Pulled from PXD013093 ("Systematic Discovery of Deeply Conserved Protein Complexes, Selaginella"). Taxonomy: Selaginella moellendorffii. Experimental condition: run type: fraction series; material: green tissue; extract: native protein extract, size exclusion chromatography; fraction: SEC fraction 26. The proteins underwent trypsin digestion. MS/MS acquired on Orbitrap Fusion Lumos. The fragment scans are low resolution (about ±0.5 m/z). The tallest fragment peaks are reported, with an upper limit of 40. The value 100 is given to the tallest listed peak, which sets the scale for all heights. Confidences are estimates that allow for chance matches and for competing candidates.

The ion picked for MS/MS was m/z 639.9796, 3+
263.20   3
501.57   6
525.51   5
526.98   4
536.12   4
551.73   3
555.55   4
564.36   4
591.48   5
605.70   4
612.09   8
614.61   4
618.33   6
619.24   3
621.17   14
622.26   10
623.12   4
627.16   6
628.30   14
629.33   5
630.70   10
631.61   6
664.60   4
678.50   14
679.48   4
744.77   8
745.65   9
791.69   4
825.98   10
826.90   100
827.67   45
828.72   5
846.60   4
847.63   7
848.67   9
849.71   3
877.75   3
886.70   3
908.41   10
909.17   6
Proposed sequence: ALMDHDATGASGLSTETIK
Match confidence: good
Elemental formula: C79H132N22O31S
Monoisotopic mass: 1916.9150 Da
Intensity explained: 22%
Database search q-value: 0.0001
Source protein: etheroleic acid synthase (CYP74J1, D8T6U4)
Location: 225-243
Observed mass: 1916.917 Da
Residues the ladder does not order: A1-D4, H5-S11, T15-I18
Ions assigned: 536.12 b11²⁺; 564.36 b12²⁺; 591.48 y5; 612.09 b13-H2O²⁺; 621.17 b13²⁺; 664.60 b14²⁺; 678.50 y6; 679.48 y6 13C; 744.77 y15²⁺; 791.69 y7; 848.67 y8; 849.71 y8 13C; 886.70 b18²⁺